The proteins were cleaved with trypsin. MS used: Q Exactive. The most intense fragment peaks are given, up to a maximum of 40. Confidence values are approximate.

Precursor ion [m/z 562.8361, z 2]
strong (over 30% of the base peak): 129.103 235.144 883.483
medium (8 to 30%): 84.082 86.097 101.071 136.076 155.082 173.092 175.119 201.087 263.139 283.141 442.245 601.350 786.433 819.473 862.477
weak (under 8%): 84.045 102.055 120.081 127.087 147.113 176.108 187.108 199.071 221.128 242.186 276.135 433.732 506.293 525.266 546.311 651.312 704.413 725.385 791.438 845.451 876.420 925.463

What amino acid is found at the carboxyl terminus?
R (arginine).

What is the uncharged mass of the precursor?
1123.658 Da; that is (m/z − 1.00728) times 2.

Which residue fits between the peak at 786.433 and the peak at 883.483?
Spacing 97.050 -> proline (P), residue mass 97.053.

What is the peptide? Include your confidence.
IKPGQPVVMR
Reliability: secure

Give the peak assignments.
immonium Q-NH3 (84.045) | immonium K-NH3 (84.082) | immonium L/I (86.097) | immonium Q (101.071) | y1 (175.119) | b2 (242.186) | internal-PGQ (283.141) | y8-NH3^2 (433.732) | y8^2 (442.245) | y9^2 (506.293) | y5 (601.350) | y7 (786.433) | y8 (883.483)

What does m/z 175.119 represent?
That's y1 at m/z 175.119, in other words the last residue (R), charge 1+.

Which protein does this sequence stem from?
Large ribosomal subunit assembly factor BipA (typA, A0A2S8IBP5, Burkholderia cepacia), residues 231 to 240; it is shared, with other genes numbering 3.